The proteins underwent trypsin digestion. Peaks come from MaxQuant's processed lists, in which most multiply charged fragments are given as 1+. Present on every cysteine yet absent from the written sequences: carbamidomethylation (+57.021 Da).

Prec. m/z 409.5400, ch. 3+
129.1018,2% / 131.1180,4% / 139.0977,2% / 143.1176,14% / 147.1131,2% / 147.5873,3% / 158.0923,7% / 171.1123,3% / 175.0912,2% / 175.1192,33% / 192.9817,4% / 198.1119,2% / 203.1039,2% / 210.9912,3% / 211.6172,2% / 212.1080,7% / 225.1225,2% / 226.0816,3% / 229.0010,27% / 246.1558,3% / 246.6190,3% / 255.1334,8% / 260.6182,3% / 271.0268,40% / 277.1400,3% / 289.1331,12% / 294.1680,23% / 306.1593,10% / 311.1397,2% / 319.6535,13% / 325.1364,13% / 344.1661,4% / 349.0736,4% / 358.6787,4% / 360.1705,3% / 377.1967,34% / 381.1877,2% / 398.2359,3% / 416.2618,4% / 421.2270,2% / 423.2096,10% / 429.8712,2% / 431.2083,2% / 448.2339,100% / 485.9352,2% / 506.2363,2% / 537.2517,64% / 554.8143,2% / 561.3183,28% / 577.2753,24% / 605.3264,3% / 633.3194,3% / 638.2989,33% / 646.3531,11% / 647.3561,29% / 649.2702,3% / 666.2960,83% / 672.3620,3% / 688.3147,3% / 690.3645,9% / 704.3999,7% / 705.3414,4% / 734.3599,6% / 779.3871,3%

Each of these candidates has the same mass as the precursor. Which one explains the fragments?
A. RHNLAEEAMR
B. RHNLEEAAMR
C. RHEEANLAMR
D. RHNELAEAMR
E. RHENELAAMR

E, i.e. RHENELAAMR.

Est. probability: 99%
Assignments: b2^2+ (147.5873), y1-NH3 (158.0923), y1 (175.1192), b3-H2O^2+ (203.1039), b3^2+ (212.1080), b4-NH3^2+ (260.6182), b2-NH3 (277.1400), y2-NH3 (289.1331), b2 (294.1680), y2 (306.1593), b5-NH3^2+ (325.1364), y3-NH3 (360.1705), y3 (377.1967), b6-H2O^2+ (381.1877), b3 (423.2096), y4-NH3 (431.2083), y4 (448.2339), b4 (537.2517), y5 (561.3183), a5 (638.2989), b5-NH3 (649.2702), b5 (666.2960), y6 (690.3645), b6 (779.3871)